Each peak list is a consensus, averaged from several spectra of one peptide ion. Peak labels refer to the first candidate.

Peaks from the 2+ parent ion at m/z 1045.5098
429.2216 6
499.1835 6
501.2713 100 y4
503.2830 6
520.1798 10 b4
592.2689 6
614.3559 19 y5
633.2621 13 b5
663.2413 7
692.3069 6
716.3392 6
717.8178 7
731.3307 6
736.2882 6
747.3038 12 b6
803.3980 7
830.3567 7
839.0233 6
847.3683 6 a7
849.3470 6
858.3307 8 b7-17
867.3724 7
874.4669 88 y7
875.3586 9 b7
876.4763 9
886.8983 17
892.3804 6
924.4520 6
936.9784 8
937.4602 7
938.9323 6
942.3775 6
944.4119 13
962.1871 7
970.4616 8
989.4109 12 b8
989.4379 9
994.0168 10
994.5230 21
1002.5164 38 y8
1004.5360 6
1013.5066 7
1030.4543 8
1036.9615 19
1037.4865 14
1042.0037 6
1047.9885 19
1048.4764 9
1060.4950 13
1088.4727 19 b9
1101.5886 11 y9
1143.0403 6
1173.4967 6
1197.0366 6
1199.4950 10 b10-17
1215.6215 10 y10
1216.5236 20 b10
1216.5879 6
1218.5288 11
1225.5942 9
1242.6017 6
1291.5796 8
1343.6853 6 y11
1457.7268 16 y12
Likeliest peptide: SMDWLNQNVQPYLPQTR
Confidence: 0.99
Chemical formula: C92H140N26O28S
Monoisotopic mass: 2089.0051 Da
Cleavages seen: 9 of 16

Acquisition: The material is from Zea mays. The method of fragmentation was CID.